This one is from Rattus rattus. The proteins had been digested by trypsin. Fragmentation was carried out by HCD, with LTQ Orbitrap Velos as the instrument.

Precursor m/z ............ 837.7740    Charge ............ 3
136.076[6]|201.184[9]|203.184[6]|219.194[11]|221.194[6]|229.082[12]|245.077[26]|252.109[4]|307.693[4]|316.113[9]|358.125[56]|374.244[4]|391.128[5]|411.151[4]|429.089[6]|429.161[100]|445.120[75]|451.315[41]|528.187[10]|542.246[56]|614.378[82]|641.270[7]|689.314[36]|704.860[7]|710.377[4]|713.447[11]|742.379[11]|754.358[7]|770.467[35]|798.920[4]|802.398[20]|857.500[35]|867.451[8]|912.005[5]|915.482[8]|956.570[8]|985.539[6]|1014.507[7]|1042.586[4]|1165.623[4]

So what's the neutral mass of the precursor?
2510.300 Da, which is the difference m/z − 1.00728 multiplied by 3.

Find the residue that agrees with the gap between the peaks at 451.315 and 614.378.
Measured gap 163.063 versus residue mass 163.063: a match to tyrosine (Y).

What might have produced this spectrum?
- (+42.01)-ADEALFLLLHNEM(+15.99)VSGVYK(+304.21), 99%

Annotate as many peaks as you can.
136.076: imm(Y), 229.082: b2, 245.077: int DE, 252.109: int HN, 307.693: y2++, 316.113: int DEA, 358.125: b3, 374.244: int LFL, 391.128: int NEM(+15.99), 411.151: b4-H2O, 429.161: b4, 451.315: y1, 528.187: int HNEM(+15.99), 542.246: b5, 614.378: y2, 689.314: b6, 704.860: b12++, 710.377: y10-CH4SO++, 713.447: y3, 742.379: y10++, 770.467: y4, 798.920: y11++, 802.398: b7, 857.500: y5, 912.005: y13++, 915.482: b8, 956.570: y6, 985.539: y14++, 1165.623: b10